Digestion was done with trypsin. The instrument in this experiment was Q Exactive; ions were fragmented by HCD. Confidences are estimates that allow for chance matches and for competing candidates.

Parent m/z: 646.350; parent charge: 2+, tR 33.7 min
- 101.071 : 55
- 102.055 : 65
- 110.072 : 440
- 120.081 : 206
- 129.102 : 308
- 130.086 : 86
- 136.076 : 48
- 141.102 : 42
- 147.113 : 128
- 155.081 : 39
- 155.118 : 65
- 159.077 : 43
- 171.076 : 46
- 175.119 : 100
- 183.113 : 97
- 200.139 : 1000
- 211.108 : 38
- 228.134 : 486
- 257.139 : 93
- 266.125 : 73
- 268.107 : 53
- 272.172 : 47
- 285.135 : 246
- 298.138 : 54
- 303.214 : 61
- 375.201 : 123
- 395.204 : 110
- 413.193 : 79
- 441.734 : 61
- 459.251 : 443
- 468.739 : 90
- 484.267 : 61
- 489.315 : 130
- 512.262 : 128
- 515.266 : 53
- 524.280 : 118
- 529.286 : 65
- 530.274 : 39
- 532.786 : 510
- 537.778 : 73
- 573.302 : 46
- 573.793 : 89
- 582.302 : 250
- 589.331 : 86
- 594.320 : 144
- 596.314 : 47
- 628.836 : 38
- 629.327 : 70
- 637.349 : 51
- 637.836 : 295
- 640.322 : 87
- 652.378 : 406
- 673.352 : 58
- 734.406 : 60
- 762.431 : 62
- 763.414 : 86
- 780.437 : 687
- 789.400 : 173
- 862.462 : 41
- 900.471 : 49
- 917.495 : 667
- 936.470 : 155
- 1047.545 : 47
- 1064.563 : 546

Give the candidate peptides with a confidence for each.
NIFHQYSVRK
Probability: 99%

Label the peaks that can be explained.
101.07 → imm Q
110.07 → imm H
120.08 → imm F
129.10 → y1-H2O+
130.09 → y1-NH3+
136.08 → imm Y
147.11 → y1+
200.14 → a2+
211.11 → b2-NH3+
228.13 → b2+
257.14 → FH-CO internal
266.13 → HQ internal
285.14 → FH internal
303.21 → y2+
375.20 → b3+
413.19 → FHQ internal
459.25 → y7++
484.27 → a4+
489.32 → y4+
512.26 → b4+
532.79 → y8++
573.30 → b9++
589.33 → y9++
637.35 → precursor-H2O++
637.84 → precursor-NH3++
640.32 → b5+
652.38 → y5+
762.43 → y6-H2O+
763.41 → y6-NH3+
780.44 → y6+
900.47 → y7-NH3+
917.50 → y7+
1047.55 → y8-NH3+
1064.56 → y8+

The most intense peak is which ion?
The ion a2+ gives the peak at m/z 200.139; it corresponds to the first 2 residues (NI), charge 1+, minus CO.

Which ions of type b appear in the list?
b2, b3, b4, b5 and b9.